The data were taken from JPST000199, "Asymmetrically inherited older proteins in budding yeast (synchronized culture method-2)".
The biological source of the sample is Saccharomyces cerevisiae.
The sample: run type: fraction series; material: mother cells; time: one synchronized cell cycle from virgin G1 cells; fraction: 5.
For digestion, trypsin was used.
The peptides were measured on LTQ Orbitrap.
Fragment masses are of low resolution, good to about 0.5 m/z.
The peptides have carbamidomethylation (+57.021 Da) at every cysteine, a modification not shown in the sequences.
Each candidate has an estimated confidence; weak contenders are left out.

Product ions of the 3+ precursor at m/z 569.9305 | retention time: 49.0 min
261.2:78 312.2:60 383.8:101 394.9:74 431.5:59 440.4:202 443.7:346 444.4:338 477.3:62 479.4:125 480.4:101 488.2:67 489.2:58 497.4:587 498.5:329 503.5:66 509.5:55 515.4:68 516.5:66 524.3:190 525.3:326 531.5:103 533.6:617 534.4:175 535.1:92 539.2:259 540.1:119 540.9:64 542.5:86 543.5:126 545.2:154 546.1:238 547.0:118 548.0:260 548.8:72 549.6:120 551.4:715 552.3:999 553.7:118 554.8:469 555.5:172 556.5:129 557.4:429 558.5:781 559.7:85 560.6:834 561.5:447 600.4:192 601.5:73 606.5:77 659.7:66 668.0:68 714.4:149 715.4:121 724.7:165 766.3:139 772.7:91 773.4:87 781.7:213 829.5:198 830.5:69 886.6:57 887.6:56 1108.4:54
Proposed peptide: HNPQECLDNPELNK
Match probability: 99%
PTMs: only the fixed ones | Chemical formula: C70H110N22O26S | Precursor mass error: +0.8 ppm | Intensity explained: 18% | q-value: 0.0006 | Protein: Mitochondrial protein PET191 (PET191, Q02772) | Position in protein: 27-40 | Protein's organism: Saccharomyces cerevisiae | Neutral mass: 1706.770 Da
Assignments: 261.2 (y2 +NK); 600.4 (y5 +PEL); 714.4 (y6 +N); 829.5 (y7 +D); 477.3 (b4); 606.5 (b5 +E); 766.3 (b6 +C); 383.8 (b6^2); 440.4 (b7^2 +L); 1108.4 (b9 +DN); 554.8 (b9^2); 668.0 (b11^2 +PE); 724.7 (b12^2 +L); 781.7 (b13^2 +N); 601.5 (y5 iso1); 830.5 (y7 iso1)